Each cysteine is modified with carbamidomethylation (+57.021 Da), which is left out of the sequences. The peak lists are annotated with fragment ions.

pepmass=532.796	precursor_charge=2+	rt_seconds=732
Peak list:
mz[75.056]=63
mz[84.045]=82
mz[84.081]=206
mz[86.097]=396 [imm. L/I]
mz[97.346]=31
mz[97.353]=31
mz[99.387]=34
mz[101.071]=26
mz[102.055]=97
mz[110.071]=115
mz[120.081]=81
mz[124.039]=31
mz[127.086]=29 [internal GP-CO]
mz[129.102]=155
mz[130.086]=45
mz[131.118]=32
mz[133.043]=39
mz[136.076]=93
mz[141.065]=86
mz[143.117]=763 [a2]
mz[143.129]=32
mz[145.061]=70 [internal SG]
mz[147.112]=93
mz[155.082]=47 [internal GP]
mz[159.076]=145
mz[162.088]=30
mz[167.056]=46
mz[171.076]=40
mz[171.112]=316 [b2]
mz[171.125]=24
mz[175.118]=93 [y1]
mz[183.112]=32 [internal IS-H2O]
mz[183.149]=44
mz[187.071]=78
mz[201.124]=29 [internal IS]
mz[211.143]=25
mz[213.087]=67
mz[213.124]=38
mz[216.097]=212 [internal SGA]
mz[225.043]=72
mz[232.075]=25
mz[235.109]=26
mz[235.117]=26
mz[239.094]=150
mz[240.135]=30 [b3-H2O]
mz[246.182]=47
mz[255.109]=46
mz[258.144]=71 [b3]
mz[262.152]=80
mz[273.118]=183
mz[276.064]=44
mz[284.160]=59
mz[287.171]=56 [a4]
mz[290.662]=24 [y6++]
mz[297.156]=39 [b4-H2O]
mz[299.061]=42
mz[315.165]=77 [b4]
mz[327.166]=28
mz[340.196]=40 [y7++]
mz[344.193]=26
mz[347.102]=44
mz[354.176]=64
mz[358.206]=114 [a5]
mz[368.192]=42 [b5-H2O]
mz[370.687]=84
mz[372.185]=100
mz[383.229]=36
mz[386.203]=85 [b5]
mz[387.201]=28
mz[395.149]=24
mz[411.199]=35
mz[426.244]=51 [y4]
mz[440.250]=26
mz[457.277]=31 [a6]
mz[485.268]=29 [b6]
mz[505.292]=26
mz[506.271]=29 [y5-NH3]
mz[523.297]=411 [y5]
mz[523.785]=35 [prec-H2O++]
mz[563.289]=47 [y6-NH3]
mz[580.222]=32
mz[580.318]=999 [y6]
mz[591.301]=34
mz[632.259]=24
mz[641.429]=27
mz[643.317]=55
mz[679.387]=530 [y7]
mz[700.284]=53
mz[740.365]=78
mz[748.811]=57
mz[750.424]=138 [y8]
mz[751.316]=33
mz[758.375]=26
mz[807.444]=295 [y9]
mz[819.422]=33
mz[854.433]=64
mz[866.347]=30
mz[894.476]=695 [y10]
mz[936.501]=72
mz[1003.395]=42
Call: GISGAVGPPGPR
How sure: 0.99
Alternative assignments: none in contention
PTMs: none | Bonds covered: 8 of 11 | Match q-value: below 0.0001 | Neutral mass: 1063.577 Da | Stretches of unproven order: G1-I2, P9-P11

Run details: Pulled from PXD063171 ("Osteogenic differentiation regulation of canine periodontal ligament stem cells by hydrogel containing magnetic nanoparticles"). Derived from Canis lupus lupus. Proteins extracted in urea/TEAB with protease inhibitor (EasyPep kit), reduced with TCEP, alkylated with iodoacetamide, digested 3 h, cleaned up, dried and resuspended in 0.1% formic acid; analysed on a Q Exactive. The proteins had been digested by trypsin. MS/MS acquired on Q Exactive.